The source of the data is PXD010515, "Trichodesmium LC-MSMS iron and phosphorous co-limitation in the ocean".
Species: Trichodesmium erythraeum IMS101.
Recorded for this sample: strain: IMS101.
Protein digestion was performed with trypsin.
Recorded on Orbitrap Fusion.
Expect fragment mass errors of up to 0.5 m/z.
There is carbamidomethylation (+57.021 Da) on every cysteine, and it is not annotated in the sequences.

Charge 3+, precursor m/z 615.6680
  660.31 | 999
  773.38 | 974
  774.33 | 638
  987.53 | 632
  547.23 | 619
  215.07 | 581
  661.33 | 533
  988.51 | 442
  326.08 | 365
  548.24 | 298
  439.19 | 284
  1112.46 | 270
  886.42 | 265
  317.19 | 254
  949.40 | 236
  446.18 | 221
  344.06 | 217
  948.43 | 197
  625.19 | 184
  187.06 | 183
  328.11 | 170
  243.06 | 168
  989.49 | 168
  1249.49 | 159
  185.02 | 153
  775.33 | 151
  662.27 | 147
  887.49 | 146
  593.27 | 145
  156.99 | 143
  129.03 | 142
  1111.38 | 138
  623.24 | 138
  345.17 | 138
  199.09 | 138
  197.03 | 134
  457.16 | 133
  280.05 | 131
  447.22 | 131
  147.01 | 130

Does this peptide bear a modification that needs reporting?
No modification to report.

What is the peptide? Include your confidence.
PSLSVLHYGQAVFEGLK 99%

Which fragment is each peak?
m/z 129.03: y1-H2O+
m/z 147.01: y1+
m/z 156.99: a2+
m/z 185.02: b2+
m/z 243.06: y2-NH3+ or b5++
m/z 280.05: b3-H2O+
m/z 317.19: y3+
m/z 446.18: y4+
m/z 547.23: y10-H2O++
m/z 593.27: y5+
m/z 625.19: y11++
m/z 948.43: y9+
m/z 1111.38: y10+

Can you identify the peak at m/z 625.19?
The peak at m/z 625.19 comes from y11++, that is, the last 11 residues (HYGQAVFEGLK), charge 2+.